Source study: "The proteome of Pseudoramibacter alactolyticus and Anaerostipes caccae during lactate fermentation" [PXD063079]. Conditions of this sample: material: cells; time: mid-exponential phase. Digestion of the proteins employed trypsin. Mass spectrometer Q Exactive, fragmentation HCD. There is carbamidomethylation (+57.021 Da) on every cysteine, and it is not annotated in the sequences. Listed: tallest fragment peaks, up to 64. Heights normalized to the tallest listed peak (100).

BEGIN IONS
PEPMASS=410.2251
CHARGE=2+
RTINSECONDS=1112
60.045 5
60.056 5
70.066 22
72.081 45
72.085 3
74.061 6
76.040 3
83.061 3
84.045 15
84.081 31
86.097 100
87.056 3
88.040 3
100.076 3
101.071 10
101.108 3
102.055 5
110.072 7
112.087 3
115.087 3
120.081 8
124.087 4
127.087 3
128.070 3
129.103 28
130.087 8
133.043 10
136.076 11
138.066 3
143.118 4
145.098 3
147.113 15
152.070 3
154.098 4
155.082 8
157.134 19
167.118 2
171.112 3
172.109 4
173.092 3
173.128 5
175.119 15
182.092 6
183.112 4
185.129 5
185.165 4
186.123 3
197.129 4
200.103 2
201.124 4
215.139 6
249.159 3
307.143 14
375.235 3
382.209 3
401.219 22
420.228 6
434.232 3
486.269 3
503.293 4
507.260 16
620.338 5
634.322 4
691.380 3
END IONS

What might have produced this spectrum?
QALSLCK, 0.99

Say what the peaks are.
147.113,y1
307.143,y2
420.228,y3
507.260,y4
620.338,y5
691.380,y6
200.103,b2
129.103,y1-H2O
130.087,y1-NH3
182.092,b2-H2O
382.209,b4-H2O
101.071,a1
172.109,a2
401.219,p-H2O++
60.045,imm(S)
84.045,imm(Q-NH3)
84.081,imm(K-NH3)
86.097,imm(L/I)
101.108,imm(K)
133.043,imm(C(cam))

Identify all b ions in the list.
b2.